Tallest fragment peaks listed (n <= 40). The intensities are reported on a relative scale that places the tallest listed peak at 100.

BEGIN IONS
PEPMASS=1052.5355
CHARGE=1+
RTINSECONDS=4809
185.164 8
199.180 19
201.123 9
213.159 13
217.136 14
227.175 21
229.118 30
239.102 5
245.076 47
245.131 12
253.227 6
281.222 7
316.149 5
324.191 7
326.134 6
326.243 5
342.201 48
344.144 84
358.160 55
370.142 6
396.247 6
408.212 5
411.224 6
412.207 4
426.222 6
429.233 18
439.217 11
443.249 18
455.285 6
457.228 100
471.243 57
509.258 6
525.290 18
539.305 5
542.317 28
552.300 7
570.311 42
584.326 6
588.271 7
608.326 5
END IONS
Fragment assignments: 239.10: y2 | 370.14: y3 | 227.18: b2 | 342.20: b3 | 471.24: b4 | 570.31: b5 | 552.30: b5-H2O | 199.18: a2 | 443.25: a4 | 542.32: a5 | 326.13: int(DEV-H2O) | 344.14: int(DEV) | 358.16: int(LDE) | 457.23: int(LDEV)
Sequence: ILDEVIMGY
P(correct): 0.98
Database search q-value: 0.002
Source protein: Kinesin-like protein KIF11 (KIF11, P52732)
Taxon: Homo sapiens
Observed mass: 1051.528 Da
Order taken from the database: G8-Y9

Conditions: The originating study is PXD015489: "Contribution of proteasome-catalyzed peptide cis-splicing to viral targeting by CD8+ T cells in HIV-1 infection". This one is from Homo sapiens. Sample preparation did not include digestion with a protease. The spectra were recorded on Orbitrap Fusion Lumos.